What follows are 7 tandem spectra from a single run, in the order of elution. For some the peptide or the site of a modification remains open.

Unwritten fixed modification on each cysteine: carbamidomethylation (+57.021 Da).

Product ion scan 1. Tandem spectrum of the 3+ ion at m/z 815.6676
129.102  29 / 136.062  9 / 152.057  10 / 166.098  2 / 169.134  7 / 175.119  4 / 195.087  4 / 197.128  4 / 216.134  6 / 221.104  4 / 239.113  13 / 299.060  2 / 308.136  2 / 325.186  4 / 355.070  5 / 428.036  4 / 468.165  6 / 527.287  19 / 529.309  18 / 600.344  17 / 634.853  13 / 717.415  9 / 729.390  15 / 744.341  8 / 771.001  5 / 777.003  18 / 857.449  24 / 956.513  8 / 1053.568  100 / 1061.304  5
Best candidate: HTS[Phospho]CS[Phospho]SAGNDSKPVQEAPSVAR (0.40) or HTS[Phospho]CSS[Phospho]AGNDSKPVQEAPSVAR (0.35) or HTSCS[Phospho]S[Phospho]AGNDSKPVQEAPSVAR (0.10)
The site of the modification is ambiguous.
Species: Homo sapiens
Assignments, assuming the first: 175.119 y1 +R | 529.309 y5 | 600.344 y6 +A | 729.390 y7 +E | 857.449 y8 +Q | 956.513 y9 +V | 1053.568 y10 +P | 527.287 y10++ | 634.853 y12++ +SK | 239.113 b2 +HT | 221.104 b2-H2O | 308.136 b3-H3PO4 | 468.165 b4-H3PO4 | 169.134 int. PV-CO | 197.128 int. PV | 216.134 int. SK | 325.186 int. PVQ

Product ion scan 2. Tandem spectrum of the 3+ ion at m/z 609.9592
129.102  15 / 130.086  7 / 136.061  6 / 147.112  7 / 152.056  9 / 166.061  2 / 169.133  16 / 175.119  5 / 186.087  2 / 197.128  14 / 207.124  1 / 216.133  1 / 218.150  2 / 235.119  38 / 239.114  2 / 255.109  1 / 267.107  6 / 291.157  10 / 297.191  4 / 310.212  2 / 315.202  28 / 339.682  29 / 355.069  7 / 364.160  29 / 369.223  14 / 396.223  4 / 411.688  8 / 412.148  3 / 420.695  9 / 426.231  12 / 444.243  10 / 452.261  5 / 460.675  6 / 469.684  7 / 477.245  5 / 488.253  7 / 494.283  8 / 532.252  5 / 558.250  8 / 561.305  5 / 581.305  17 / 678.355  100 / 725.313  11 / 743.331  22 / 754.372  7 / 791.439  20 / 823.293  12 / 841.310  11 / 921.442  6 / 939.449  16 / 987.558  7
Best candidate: ANS[Phospho]KSEGSPVLPHEPAK (0.50) or ANSKSEGS[Phospho]PVLPHEPAK (0.25) or ANSKS[Phospho]EGSPVLPHEPAK (0.25)
The site of the modification is ambiguous.
Species: Homo sapiens
Assignments, assuming the first: 147.112 y1 +K | 218.150 y2 +A | 315.202 y3 +P | 444.243 y4 +E | 581.305 y5 +H | 291.157 y5++ | 678.355 y6 +P | 339.682 y6++ | 791.439 y7 +L | 396.223 y7++ | 987.558 y9 +PV | 494.283 y9++ | 186.087 b2 +AN | 841.310 b8 | 469.684 b9++ +P | 129.102 y1-H2O | 130.086 y1-NH3 | 297.191 y3-H2O | 426.231 y4-H2O | 255.109 b3-H3PO4 | 743.331 b8-H3PO4 | 823.293 b8-H2O | 412.148 b8-H2O++ | 420.695 b9-H3PO4++ | 460.675 b9-H2O++ | 939.449 b10-H3PO4 | 169.133 int. PV-CO | 197.128 int. PV | 207.124 int. PH-CO | 216.133 int. KS | 235.119 int. PH | 239.114 int. HE-CO | 267.107 int. HE | 310.212 int. PVL | 364.160 int. PHE | 477.245 int. LPHE | 532.252 int. PHEPA

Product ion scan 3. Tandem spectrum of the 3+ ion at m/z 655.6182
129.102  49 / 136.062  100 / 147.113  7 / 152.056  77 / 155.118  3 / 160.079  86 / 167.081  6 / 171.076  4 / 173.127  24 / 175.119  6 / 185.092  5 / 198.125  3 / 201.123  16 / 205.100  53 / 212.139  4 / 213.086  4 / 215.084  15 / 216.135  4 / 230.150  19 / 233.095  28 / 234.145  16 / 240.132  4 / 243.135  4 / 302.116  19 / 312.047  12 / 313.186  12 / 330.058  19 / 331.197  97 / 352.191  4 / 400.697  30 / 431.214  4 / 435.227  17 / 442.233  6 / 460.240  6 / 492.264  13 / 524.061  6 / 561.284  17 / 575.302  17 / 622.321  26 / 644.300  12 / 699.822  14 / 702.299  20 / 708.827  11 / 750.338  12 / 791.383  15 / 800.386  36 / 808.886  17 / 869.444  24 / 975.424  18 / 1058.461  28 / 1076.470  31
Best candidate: MTSLETKTS[Phospho]DTETEPSK (0.85) or MTSLETKT[Phospho]SDTETEPSK (0.05) or MTSLETKTSDT[Phospho]ETEPSK (0.05)
The site of the modification is ambiguous.
Species: Homo sapiens
Residues whose order the peaks leave open: M1-T2, S3-E5, T6-E12
Assignments, assuming the first: 147.113 y1 +K | 234.145 y2 +S | 331.197 y3 +P | 460.240 y4 +E | 561.284 y5 +T | 702.299 y12++ | 233.095 b2 +MT | 129.102 y1-H2O | 216.135 y2-H2O | 313.186 y3-H2O | 442.233 y4-H2O | 975.424 y9-H3PO4 | 1076.470 y10-H3PO4 | 215.084 b2-H2O | 302.116 b3-H2O | 205.100 a2 | 431.214 int. TSLE

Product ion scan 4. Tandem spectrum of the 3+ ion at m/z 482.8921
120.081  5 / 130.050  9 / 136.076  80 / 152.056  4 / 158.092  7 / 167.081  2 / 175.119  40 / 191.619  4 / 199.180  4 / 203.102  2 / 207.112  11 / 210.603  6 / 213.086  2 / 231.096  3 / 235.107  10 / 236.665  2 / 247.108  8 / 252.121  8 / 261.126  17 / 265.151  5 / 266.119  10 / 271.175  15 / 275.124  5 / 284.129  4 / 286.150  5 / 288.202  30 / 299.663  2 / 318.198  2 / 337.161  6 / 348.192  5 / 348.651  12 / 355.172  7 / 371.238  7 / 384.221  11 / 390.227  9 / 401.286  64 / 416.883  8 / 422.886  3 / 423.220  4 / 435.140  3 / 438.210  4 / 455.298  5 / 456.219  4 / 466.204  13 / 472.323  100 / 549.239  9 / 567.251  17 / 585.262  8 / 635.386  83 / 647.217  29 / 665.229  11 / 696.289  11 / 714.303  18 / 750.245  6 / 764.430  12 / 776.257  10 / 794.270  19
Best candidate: ERS[Phospho]ETEYALLR (0.95)
Species: Homo sapiens
Residues whose order the peaks leave open: E1-R2, S3-T5
Assignments: 175.119 y1 +R | 288.202 y2 +L | 401.286 y3 +L | 472.323 y4 +A | 236.665 y4++ | 635.386 y5 +Y | 318.198 y5++ | 764.430 y6 +E | 286.150 b2 +ER | 158.092 y1-NH3 | 271.175 y2-NH3 | 455.298 y4-NH3 | 355.172 b3-H3PO4 | 435.140 b3-H2O | 585.262 b5-H3PO4 | 665.229 b5-H2O | 714.303 b6-H3PO4 | 794.270 b6-H2O | 203.102 int. ET-CO | 207.112 int. YA-CO | 213.086 int. ET-H2O | 231.096 int. ET | 235.107 int. YA | 348.192 int. YAL | 136.076 imm Y

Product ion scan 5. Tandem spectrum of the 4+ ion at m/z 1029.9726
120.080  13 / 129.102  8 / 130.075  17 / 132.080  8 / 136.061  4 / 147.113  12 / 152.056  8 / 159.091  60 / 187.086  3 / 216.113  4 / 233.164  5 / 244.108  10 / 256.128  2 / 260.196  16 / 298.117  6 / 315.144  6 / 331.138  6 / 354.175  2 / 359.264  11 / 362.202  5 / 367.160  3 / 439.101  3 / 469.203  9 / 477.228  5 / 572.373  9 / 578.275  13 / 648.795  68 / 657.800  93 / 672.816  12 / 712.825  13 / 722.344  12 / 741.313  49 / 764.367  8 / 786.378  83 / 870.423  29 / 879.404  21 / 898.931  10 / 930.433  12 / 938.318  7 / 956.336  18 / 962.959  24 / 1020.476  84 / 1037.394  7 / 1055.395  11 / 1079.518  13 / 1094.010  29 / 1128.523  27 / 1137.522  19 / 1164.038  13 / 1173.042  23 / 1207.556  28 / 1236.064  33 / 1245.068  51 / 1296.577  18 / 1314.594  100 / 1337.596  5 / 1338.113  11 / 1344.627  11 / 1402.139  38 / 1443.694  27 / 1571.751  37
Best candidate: [Gln->pyro-Glu]-QATADRDPAGLQHVQPAGQDFSASGWQPGTEY[Phospho]DNVVLK (0.98)
Species: Homo sapiens
Residues whose order the peaks leave open: Q1-D7, P8-L11, P16-A17, S24-G25, P28-E31, Y32-D33, N34-V35
Assignments: 147.113 y1 +K | 260.196 y2 +L | 359.264 y3 +V | 572.373 y5 +NV | 930.433 y7 +Y[Phospho]D | 1314.594 y11 | 657.800 y11++ | 1337.596 y24++ | 741.313 b7 | 1079.518 b11 | 1207.556 b12 +Q | 1344.627 b13 +H | 672.816 b13++ | 1443.694 b14 +V | 722.344 b14++ | 1571.751 b15 +Q | 786.378 b15++ | 870.423 b17++ +PA | 898.931 b18++ +G | 962.959 b19++ +Q | 1020.476 b20++ +D | 1094.010 b21++ +F | 1137.522 b22++ +S | 1173.042 b23++ +A | 1245.068 b25++ +SG | 1338.113 b26++ +W | 1402.139 b27++ +Q | 129.102 y1-H2O | 1296.577 y11-H2O | 648.795 y11-H2O++ | 712.825 y12-H2O++ | 1128.523 b22-H2O++ | 1164.038 b23-H2O++ | 1236.064 b25-H2O++ | 256.128 a3 | 216.113 int. GW-CO | 244.108 int. GW | 315.144 int. WQ | 331.138 int. SGW | 354.175 int. QPAG | 469.203 int. PAGQD | 120.080 imm F | 159.091 imm W

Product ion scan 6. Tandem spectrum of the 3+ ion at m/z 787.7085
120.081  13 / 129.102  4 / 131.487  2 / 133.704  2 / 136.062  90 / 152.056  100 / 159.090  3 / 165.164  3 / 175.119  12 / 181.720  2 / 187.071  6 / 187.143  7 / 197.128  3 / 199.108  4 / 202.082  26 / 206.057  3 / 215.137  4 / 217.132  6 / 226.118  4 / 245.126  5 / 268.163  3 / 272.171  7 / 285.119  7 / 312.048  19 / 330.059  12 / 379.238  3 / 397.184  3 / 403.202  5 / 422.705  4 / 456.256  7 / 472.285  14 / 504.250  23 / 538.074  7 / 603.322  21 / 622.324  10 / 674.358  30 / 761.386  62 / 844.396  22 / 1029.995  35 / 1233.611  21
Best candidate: NSTPFMAEHLEETLSAVTNNR (0.90)
Species: Homo sapiens
Residues whose order the peaks leave open: N1-S2, P4-L10, E11-L14
Assignments: 175.119 y1 +R | 403.202 y3 +NN | 504.250 y4 +T | 603.322 y5 +V | 674.358 y6 +A | 761.386 y7 +S | 1233.611 y11 | 1029.995 y18++ | 202.082 b2 +NS | 844.396 b15++ | 285.119 b3-H2O | 187.143 int. TL-CO | 197.128 int. TL-H2O | 199.108 int. TP | 215.137 int. TL | 217.132 int. PF-CO | 245.126 int. PF | 120.081 imm F

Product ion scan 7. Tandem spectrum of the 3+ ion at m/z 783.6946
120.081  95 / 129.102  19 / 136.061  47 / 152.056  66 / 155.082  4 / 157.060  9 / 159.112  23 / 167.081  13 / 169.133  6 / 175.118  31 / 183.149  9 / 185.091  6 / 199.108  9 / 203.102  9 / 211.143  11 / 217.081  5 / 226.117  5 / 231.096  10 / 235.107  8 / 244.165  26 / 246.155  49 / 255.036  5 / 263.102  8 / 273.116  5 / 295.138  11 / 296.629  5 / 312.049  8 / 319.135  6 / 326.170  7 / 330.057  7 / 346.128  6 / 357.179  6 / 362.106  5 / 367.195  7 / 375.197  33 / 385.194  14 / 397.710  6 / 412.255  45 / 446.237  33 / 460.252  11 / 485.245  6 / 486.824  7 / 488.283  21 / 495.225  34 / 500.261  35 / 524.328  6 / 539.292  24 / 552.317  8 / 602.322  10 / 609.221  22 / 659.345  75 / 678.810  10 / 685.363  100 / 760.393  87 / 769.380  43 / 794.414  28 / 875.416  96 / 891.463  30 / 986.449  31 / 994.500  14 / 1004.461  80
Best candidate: SS[Phospho]PLKLEFDFTEDTGNIEAR (0.75) or S[Phospho]SPLKLEFDFTEDTGNIEAR (0.25)
The site of the modification is ambiguous.
Species: Homo sapiens
Assignments, assuming the first: 175.118 y1 +R | 246.155 y2 +A | 375.197 y3 +E | 488.283 y4 +I | 602.322 y5 +N | 659.345 y6 +G | 760.393 y7 +T | 875.416 y8 +D | 1004.461 y9 +E | 255.036 b2 +SS[Phospho] | 986.449 y9-H2O | 157.060 b2-H3PO4 | 367.195 b4-H3PO4 | 500.261 b9-H3PO4++ | 183.149 int. PL-CO | 203.102 int. TE-CO | 211.143 int. PL | 217.081 int. DT | 231.096 int. TE | 235.107 int. FD-CO | 263.102 int. FD | 273.116 int. TGN | 120.081 imm F

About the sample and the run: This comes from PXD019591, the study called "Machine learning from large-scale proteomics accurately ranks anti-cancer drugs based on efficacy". The sample was obtained from Homo sapiens. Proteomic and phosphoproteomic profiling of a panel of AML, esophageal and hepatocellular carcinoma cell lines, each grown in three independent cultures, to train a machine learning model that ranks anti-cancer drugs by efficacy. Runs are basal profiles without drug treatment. Conditions of this sample: material: cancer cell line. Protein digestion was performed with trypsin. Analysis was carried out on Q Exactive Plus.